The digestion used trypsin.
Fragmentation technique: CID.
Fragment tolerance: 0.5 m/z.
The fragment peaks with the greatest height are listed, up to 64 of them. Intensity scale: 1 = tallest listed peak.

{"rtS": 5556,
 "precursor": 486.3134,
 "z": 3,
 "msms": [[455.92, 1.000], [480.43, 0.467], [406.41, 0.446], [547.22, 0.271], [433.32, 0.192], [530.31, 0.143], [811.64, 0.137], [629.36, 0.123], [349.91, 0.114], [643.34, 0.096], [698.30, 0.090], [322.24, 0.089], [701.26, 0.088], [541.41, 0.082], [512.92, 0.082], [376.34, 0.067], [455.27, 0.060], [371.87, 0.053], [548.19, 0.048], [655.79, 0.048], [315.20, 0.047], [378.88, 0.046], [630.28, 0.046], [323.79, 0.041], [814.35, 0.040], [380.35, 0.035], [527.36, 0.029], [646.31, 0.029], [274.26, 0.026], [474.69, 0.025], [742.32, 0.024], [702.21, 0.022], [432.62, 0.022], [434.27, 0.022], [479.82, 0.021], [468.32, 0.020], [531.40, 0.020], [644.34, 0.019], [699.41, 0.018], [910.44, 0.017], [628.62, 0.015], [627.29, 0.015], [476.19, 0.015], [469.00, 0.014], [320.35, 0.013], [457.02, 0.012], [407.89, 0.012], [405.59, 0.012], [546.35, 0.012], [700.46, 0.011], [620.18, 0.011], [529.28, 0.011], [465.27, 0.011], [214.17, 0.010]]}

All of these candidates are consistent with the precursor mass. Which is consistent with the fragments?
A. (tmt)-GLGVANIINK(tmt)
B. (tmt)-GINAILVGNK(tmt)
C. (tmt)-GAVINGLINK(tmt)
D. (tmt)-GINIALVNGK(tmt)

(tmt)-GINIALVNGK(tmt), listed as D. Per candidate, the matched b and y ions number 4 for A, 10 for B, 2 for C and 12 for D.

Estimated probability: 0.99
Peak assignments: 274.26 (y3++) | 323.79 (y4++) | 349.91 (b5++) | 376.34 (y1) | 380.35 (y5++) | 406.41 (b6++) | 433.32 (y2) | 434.27 (y2 isotope) | 455.92 (b7++) | 480.43 (prec-H2O+++) | 512.92 (b8++) | 530.31 (y3-NH3) | 531.40 (y3-NH3 isotope) | 541.41 (b9++) | 547.22 (y3) | 548.19 (y3 isotope) | 629.36 (y4-NH3) | 630.28 (y4-NH3 isotope) | 646.31 (y4) | 698.30 (b5) | 699.41 (b5 isotope) | 811.64 (b6)